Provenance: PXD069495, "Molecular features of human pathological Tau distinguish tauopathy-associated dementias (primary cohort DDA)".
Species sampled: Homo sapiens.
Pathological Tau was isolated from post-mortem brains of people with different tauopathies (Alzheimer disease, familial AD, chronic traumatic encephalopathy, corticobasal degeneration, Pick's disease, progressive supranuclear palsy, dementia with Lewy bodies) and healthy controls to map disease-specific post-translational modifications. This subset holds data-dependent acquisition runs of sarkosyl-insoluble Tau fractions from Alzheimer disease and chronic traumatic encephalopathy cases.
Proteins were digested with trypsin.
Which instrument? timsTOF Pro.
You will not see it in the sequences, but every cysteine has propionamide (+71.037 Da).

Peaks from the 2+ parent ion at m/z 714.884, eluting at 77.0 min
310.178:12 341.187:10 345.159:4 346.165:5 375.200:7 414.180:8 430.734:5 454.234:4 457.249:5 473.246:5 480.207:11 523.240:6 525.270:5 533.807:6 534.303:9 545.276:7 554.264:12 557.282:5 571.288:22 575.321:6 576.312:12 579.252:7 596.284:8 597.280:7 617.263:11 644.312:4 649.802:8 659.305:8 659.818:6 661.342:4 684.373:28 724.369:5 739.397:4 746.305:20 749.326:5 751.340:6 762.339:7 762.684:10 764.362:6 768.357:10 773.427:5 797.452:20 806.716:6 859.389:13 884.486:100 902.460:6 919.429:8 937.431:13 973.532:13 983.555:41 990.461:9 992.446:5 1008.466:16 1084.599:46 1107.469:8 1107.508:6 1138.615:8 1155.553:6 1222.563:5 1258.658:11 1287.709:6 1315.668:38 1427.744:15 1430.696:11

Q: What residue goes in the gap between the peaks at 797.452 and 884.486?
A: Difference 87.034, in line with serine (S) (residue mass 87.032).

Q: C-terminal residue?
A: Lysine, i.e. K.

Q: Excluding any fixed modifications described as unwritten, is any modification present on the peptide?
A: None.

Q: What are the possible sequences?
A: IGCTVSLLNFYK
Est. probability: 0.99

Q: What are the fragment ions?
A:
y2+: 310.178
b3+: 345.159
int(LNF): 375.200
y3+: 457.249
y9-H2O++: 533.807
b5+: 545.276
y4-NH3+: 554.264
y4+: 571.288
y5+: 684.373
y6+: 797.452
y7+: 884.486
y8+: 983.555
y9+: 1084.599
y10+: 1258.658
y11+: 1315.668